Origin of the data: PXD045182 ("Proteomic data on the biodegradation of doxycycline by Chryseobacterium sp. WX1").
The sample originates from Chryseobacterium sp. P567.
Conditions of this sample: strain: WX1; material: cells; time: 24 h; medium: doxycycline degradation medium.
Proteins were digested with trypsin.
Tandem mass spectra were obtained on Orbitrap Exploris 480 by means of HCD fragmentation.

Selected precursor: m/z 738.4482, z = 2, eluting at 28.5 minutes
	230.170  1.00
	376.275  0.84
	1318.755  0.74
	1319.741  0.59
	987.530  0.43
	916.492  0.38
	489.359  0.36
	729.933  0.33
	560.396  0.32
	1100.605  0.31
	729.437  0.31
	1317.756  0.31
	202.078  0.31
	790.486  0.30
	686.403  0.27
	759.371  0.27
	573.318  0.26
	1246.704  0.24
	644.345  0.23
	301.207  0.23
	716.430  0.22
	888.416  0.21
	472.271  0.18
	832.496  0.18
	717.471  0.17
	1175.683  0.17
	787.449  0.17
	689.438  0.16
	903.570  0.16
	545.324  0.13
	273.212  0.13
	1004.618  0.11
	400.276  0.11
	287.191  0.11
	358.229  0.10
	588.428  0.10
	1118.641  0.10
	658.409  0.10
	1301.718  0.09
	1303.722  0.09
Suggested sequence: (tmt)-AGNTLTEAIK(tmt) [99%]
Elemental formula: C59[13C]8H116N14[15N]2O20
Calculated monoisotopic mass: 1474.8761 Da
Precursor mass error: +3.9 ppm
Intensity explained: 63%
Cleavages seen: 9 of 9
Precursor neutral mass: 1474.882 Da
Peaks accounted for:
376.275 y1
489.359 y2
560.396 y3
689.438 y4
790.486 y5
903.570 y6
1004.618 y7
1175.683 y9
301.207 b1
358.229 b2
472.271 b3
573.318 b4
686.403 b5
787.449 b6
916.492 b7
987.530 b8
1100.605 b9
273.212 a1
545.324 a4
658.409 a5
729.437 precursor-H2O^2
729.933 precursor-NH3^2
230.170 intact tag
Looks chimeric with: (tmt)-GIEDDEVLK(tmt) [z=2] - b2 400.276, y3 588.428, b4 644.345, y4 717.471, b5 759.371, y5 832.496, b6 888.416